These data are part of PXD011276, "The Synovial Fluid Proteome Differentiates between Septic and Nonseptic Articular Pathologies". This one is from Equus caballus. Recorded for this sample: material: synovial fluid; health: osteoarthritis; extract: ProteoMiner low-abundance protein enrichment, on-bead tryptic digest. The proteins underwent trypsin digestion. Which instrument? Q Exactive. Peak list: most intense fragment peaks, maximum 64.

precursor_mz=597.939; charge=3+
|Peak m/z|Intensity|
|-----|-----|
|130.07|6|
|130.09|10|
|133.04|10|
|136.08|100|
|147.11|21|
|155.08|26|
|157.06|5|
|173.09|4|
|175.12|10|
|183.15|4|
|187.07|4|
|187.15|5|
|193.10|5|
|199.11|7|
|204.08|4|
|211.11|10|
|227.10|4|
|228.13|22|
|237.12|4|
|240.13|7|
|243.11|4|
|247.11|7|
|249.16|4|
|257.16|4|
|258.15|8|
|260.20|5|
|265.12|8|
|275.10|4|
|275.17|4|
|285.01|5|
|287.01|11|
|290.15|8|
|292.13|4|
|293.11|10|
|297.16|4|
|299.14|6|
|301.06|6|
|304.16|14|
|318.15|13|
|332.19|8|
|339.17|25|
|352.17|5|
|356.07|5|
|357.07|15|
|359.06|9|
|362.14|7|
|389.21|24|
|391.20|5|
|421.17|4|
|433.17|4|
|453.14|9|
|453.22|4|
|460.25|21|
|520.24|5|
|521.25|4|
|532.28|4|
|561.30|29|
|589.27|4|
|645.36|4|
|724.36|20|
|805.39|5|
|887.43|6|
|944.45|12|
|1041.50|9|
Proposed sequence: VQYEC(cam)APGYYTAGGQK
Probability: 0.99
PTMs: carbamidomethylation on C5; Calculated mass: 1790.7934 Da; Explained intensity: 67%; Bond coverage: 13 of 15; From protein: Coagulation factor XIII B chain (F13B, A0A9L0S2P1); Stretches of unproven order: V1-Q2, C5-A6
Fragment annotation:
147.11,y1
275.17,y2
332.19,y3
389.21,y4
460.25,y5
561.30,y6
724.36,y7
887.43,y8
944.45,y9
1041.50,y10
521.25,y10²⁺
228.13,b2
391.20,b3
520.24,b4
130.09,y1-NH3
257.16,y2-H2O
258.15,y2-NH3
211.11,b2-NH3
155.08,PG internal
173.09,TA internal
237.12,YT-CO internal
243.11,GGQ internal
247.11,YT-H2O internal
265.12,YT internal
275.10,YE-H2O internal
292.13,QY internal
293.11,YE internal
318.15,PGY internal
421.17,QYE internal
453.14,YEC(cam) internal
133.04,imm. C(cam)
136.08,imm. Y